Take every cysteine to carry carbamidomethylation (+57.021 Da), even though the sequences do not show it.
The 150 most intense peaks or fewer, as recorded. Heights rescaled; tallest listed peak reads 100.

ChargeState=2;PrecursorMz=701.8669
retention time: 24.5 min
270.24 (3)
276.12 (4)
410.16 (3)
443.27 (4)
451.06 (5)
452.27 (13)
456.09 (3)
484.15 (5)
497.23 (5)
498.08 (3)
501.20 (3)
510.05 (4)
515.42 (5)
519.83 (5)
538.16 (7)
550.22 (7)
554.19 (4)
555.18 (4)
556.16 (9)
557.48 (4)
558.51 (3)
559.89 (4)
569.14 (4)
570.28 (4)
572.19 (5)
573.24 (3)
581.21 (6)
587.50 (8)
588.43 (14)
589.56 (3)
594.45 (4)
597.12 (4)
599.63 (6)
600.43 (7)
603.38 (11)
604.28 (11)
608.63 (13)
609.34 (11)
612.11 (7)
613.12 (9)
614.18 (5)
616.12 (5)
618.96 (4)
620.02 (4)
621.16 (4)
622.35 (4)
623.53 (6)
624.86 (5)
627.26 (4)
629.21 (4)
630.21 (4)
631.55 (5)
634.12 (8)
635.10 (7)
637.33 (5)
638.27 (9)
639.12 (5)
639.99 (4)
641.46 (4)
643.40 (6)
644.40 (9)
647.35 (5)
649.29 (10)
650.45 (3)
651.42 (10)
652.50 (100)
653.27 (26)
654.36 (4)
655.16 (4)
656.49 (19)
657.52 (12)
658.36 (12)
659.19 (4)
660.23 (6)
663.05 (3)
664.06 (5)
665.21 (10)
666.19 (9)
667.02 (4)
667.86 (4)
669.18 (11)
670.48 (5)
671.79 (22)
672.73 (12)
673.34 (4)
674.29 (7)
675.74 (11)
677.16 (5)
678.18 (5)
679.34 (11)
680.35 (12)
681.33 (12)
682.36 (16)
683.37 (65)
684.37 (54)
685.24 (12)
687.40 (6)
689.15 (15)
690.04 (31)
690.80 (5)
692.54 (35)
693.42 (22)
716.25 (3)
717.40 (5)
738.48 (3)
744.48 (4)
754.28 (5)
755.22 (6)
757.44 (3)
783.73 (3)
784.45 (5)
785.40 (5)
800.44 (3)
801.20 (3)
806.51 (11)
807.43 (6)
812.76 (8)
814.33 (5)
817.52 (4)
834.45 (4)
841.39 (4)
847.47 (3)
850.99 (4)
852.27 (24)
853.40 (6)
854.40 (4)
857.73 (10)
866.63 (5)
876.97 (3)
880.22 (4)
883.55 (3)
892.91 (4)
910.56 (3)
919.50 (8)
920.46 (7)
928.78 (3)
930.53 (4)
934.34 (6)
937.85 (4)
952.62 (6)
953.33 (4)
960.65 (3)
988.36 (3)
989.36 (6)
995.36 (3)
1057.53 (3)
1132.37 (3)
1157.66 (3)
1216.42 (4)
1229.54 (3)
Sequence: SVCHLQKVFER
Conf.: 90%
Modified residues: only the fixed ones
Precursor error: +0.4 ppm
Matched intensity: 7%
Organism: Mus musculus
Measured neutral mass: 1401.719 Da
Peaks accounted for:
* 550.22 = y4
* 806.51 = y6
* 919.50 = y7
* 658.36 = y10++
* 484.15 = b4
* 952.62 = b8
* 692.54 = p-H2O++
* 807.43 = y6 13C

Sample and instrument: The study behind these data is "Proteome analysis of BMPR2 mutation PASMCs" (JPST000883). The sample is from Mus musculus. The sample: material: pulmonary artery smooth muscle cells; treatment: hypoxia. The protein sample was treated with trypsin for digestion. Instrument | Orbitrap Fusion ETD. Expect fragment mass errors of up to 0.5 m/z.